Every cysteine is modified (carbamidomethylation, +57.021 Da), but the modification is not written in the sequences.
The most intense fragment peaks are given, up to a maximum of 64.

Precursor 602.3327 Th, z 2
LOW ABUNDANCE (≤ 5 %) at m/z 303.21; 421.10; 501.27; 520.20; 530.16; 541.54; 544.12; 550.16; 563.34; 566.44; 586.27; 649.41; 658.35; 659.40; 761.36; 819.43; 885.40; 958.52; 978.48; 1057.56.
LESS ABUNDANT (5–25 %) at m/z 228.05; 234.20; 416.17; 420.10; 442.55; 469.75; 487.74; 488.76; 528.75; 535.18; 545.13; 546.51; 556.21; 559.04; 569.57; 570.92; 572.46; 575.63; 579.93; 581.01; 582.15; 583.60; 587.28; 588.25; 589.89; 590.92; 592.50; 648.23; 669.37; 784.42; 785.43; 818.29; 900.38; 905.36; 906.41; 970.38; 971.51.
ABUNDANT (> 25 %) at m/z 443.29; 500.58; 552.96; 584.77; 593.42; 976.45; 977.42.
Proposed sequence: VKASGLLDGESK - 99%
Calculated mass: 1202.6507 Da
Cleavages seen: 10 of 11
Precursor neutral mass: 1202.651 Da
Ion assignments: b2 at 228.05; y2 at 234.20; y4 at 420.10; y4+i at 421.10; b5 at 443.29; y5 at 535.18; y11^2 at 552.96; b6 at 556.21; p-H2O^2 at 593.42; y6 at 648.23; y6+i at 649.41; b7 at 669.37; y7 at 761.36; b8 at 784.42; b8+i at 785.43; y8 at 818.29; y8+i at 819.43; y9 at 905.36; y9+i at 906.41; y10-H2O at 958.52; b10 at 970.38; b10+i at 971.51; y10 at 976.45; y10+i at 977.42; b11 at 1057.56

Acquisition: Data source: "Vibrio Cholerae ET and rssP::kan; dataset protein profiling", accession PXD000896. Sample source (organism): Vibrio cholerae. The study asks how the rhomboid-like protease rhombosortase (RssP) affects the release of GlyGly-CTERM proteins such as the serine protease VesB by Vibrio cholerae. Culture supernatants of wild type and an rssP::kan insertion mutant grown in LB were pooled from three experiments, separated by SDS-PAGE into ten gel segments and compared by spectral counting. Conditions of this sample: strain: N16961 (El Tor O1); material: culture supernatant; genotype: wild type; medium: LB broth; fraction: gel segment 10. Protease used: trypsin. Which instrument? LTQ Orbitrap Velos. Fragments were measured at unit resolution, so match them within 0.5 m/z.